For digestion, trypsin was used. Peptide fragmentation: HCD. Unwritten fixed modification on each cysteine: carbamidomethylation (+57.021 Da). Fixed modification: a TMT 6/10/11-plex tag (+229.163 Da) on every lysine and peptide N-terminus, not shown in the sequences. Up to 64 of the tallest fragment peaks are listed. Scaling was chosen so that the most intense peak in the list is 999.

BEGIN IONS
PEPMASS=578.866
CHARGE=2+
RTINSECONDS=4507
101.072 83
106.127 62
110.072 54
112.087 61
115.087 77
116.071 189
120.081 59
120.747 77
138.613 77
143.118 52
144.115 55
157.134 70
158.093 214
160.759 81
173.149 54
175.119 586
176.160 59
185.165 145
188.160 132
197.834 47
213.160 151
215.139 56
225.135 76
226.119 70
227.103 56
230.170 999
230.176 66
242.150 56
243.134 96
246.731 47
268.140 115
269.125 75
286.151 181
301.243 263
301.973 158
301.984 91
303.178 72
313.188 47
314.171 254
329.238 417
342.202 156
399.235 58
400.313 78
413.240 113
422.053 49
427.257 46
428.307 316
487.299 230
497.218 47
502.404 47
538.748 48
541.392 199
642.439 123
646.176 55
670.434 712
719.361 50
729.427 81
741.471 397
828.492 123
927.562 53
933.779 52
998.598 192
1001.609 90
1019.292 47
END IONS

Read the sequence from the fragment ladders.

A neutral mass of 1155.717 Da follows from the precursor at m/z 578.866 with charge 2+.

y ions in order from the C-terminus, measured from water plus a proton (19.018):
y1 175.119: +156.101 = R
y2 303.178: +128.059 = Q
y4 487.299: +184.121 = a gap that fits A + L/I (order open)
y6 729.427: +242.128 = a gap that fits E + L/I (order open)
y7 828.492: +99.065 = V
Whole peptide (MH+) minus the last y ion: 328.23 = V with the terminal +229.16

b-ion series, N-terminus onward, starting at 1.007 (a proton):
b1 329.238: +328.231 = V with the terminal +229.16
b2 428.307: +99.069 = V
b3 541.392: +113.085 = L/I
b4 670.434: +129.042 = E
b5 741.471: +71.037 = A
The whole peptide (MH+ - H2O) lies 397.24 above the last b ion, matching residues left unassigned

b 741.471 plus y 303.178 differs from the neutral mass plus two protons by 113.08 = L/I

The match is VVLEAIQR (calculated mass 1155.718 Da). Note that the steps do not separate L from I.

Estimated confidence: confident, 99%
Ions assigned: 175.119: y1; 303.178: y2; 487.299: y4; 729.427: y6; 828.492: y7; 329.238: b1; 428.307: b2; 541.392: b3; 670.434: b4; 741.471: b5; 158.093: y1-NH3; 286.151: y2-NH3; 399.235: y3-NH3; 301.243: a1; 400.313: a2; 642.439: a4; 185.165: int(VL-CO); 213.160: int(VL); 215.139: int(LE-CO); 242.150: int(IQ); 243.134: int(LE); 313.188: int(AIQ); 314.171: int(LEA); 342.202: int(VLE); 413.240: int(VLEA); 427.257: int(LEAI); 101.072: Imm-Q; 112.087: Imm-R-NH3; 230.170: whole tag